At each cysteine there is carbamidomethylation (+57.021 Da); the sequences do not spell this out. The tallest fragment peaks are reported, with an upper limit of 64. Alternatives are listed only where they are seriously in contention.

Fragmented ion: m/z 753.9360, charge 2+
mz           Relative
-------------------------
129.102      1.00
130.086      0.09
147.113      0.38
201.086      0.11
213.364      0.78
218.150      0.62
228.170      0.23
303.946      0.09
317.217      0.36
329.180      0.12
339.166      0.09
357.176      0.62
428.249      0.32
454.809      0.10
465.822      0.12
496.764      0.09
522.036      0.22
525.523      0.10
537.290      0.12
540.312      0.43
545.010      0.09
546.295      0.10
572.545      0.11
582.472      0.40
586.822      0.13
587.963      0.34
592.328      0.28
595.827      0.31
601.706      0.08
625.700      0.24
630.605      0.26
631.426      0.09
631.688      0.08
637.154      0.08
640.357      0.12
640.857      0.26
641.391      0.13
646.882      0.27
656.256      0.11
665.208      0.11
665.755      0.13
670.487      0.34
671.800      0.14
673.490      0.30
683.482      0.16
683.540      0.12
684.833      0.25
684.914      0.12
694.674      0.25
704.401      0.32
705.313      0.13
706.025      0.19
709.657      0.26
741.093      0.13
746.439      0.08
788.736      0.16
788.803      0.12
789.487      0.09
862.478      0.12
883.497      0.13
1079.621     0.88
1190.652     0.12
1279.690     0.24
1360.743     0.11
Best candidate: VKAEPVHTAASVVAK, very strong, 99%
Mods: none
Monoisotopic mass: 1505.8566 Da
Precursor error: +0.6 ppm
Share of listed intensity explained: 44%
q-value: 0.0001
Protein: Mitogen-activated protein kinase 7 (Mapk7, Q9WVS8)
Protein's organism: Mus musculus
Neutral mass: 1505.857 Da
Annotated peaks: 147.113 y1, 218.150 y2, 317.217 y3, 746.439 y8, 883.497 y9, 1079.621 y11, 540.312 y11^2+, 1279.690 y13, 640.357 y13^2+, 704.401 y14^2+, 228.170 b2, 428.249 b4, 862.478 b8, 546.295 b11^2+, 1190.652 b12, 595.827 b12^2+, 1360.743 b14, 129.102 y1-H2O, 130.086 y1-NH3, 537.290 b11-H2O^2+, 586.822 b12-H2O^2+, 329.180 internal-KAE

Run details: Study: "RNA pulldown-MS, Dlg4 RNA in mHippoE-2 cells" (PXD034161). The analysed material came from Mus musculus. Experimental condition: strain: mHippoE-2; material: hippocampal cell line lysate; extract: RNA pulldown, streptavidin-agarose, biotin elution. Digested with trypsin. Measured on Q Exactive HF.